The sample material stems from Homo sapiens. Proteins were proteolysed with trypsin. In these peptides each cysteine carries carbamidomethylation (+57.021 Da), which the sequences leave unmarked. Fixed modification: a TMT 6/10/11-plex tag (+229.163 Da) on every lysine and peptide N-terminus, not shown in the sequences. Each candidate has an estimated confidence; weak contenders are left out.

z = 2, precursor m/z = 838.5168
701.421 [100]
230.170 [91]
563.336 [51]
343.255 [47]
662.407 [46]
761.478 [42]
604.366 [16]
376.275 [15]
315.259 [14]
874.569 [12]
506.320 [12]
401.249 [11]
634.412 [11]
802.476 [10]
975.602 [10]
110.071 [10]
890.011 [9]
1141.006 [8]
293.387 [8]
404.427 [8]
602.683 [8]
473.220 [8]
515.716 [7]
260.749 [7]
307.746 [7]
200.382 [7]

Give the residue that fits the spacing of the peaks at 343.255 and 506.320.
Subtraction gives 163.065, which matches the residue mass of tyrosine (Y) (163.063).

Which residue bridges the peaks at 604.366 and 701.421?
The observed gap, 97.055, agrees with the residue mass of proline (P), 97.053.

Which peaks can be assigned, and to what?
whole tag at 230.170, a1 at 315.259, b1 at 343.255, y1 at 376.275, b2 at 506.320, b3 at 563.336, y3 at 604.366, a4 at 634.412, b4 at 662.407, y4 at 701.421, b5 at 761.478, y5 at 802.476, b6 at 874.569, b7 at 975.602

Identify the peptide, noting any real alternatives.
LYGVVLTPPMK
ID confidence: near certain, 99%
Also possible: none

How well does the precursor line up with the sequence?
The calculated m/z equals 838.5147; accordingly, the error equals +2.5 ppm.

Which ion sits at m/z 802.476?
That peak, m/z 802.476, is y5: the last 5 residues (TPPMK), charge 1+.

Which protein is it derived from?
Activated CDC42 kinase 1 (TNK2, Q07912), residues 192 to 202.

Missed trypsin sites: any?
No, none.